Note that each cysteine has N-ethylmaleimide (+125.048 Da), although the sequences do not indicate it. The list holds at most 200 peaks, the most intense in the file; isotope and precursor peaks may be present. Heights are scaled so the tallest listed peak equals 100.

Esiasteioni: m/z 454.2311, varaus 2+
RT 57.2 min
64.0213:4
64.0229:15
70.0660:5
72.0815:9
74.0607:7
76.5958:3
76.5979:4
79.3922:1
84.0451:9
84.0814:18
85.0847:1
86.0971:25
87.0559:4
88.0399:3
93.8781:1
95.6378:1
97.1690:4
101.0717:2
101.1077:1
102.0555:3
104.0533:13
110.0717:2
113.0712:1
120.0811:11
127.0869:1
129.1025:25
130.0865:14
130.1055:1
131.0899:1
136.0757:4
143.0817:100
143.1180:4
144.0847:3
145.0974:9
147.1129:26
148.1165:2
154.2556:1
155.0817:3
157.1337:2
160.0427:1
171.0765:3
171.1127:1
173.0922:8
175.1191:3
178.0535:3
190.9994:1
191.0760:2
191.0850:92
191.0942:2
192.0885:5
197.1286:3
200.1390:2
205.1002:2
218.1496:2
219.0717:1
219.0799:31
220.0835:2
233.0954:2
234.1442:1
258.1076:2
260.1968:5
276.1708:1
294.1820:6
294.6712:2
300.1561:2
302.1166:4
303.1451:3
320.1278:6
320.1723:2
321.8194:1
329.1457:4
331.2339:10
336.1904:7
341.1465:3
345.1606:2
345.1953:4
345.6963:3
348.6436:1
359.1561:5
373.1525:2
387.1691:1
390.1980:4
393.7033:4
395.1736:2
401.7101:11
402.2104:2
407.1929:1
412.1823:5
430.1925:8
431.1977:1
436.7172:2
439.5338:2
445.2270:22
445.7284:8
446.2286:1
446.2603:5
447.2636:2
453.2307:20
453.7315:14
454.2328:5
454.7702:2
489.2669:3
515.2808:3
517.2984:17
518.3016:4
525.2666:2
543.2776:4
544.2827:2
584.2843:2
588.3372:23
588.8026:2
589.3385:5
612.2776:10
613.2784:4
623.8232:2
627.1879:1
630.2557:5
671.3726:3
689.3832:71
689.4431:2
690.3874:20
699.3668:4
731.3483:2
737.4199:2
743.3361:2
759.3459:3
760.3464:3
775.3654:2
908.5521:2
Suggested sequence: SMTAADAIK - 0.99
Mods: none; Molecular formula: C37H66N10O14S; Calculated monoisotopic mass: 906.4481 Da; Matched intensity: 72%; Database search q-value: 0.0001; Protein match: E1 ubiquitin-activating enzyme (Uba1, Q8T0L3); Protein's organism: Drosophila melanogaster; Order not shown by the fragments: S1-M2
Peaks accounted for: 74.0607 = imm. T, 84.0814 = imm. K-NH3, 85.0847 = imm. K-NH3 iso1, 86.0971 = imm. L/I, 88.0399 = imm. D, 101.1077 = imm. K, 104.0533 = imm. M, 129.1025 = y1-H2O, 130.0865 = y1-NH3, 130.1055 = y1-H2O iso1, 131.0899 = y1-NH3 iso1, 143.0817 = internal AA, 144.0847 = internal AA iso1, 145.0974 = internal TA-CO, 147.1129 = y1, 148.1165 = y1 iso1, 155.0817 = internal TA-H2O, 173.0922 = internal TA, 191.0850 = a2, 192.0885 = a2 iso1, 205.1002 = internal MT-CO, 219.0799 = b2, 220.0835 = b2 iso1, 233.0954 = internal MT, 258.1076 = internal AAD, 260.1968 = y2, 294.6712 = y6^2, 300.1561 = internal DAI, 302.1166 = b3-H2O, 320.1278 = b3, 329.1457 = internal AADA, 331.2339 = y3, 336.1904 = y7-H2O^2, 345.1953 = y7^2, 345.6963 = y7^2 iso1, 359.1561 = internal TAAD, 373.1525 = b4-H2O, 401.7101 = y8-H2O^2, 402.2104 = y8-H2O^2 iso1, 445.2270 = precursor-H2O^2, 445.7284 = precursor-H2O^2 iso1, 446.2286 = precursor-H2O^2 iso2, 446.2603 = y4, 447.2636 = y4 iso1, 454.2328 = precursor^2, 517.2984 = y5, 518.3016 = y5 iso1, 588.3372 = y6, 589.3385 = y6 iso1, 630.2557 = b7-H2O, 671.3726 = y7-H2O, 689.3832 = y7, 690.3874 = y7 iso1, 743.3361 = b8-H2O

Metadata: Sample origin: Drosophila melanogaster. The sample: strain: S2R+; material: cells; genotype: control knockdown (lacZ dsRNA). Proteins were subjected to digestion with trypsin. Peptides were fragmented with HCD and the spectra were recorded on Q Exactive Plus.